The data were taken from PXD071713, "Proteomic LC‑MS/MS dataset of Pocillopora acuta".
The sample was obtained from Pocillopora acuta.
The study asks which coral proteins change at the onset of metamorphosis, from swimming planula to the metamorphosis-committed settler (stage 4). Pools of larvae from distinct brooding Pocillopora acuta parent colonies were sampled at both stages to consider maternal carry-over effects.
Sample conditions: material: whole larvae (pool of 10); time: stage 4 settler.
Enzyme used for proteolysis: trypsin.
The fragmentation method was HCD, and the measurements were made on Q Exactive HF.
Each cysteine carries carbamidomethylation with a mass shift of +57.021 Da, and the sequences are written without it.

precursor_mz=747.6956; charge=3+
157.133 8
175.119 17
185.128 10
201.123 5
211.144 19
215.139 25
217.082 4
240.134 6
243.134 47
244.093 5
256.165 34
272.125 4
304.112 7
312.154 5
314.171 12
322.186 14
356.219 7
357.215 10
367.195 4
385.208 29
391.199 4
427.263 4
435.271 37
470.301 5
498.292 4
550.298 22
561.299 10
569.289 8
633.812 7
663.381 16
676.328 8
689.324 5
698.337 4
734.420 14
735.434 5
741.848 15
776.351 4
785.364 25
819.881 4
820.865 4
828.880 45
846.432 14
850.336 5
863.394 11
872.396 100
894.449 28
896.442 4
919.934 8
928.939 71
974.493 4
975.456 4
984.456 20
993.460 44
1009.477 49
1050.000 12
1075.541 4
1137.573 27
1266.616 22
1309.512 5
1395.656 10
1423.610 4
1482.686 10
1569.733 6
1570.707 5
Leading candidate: unidentified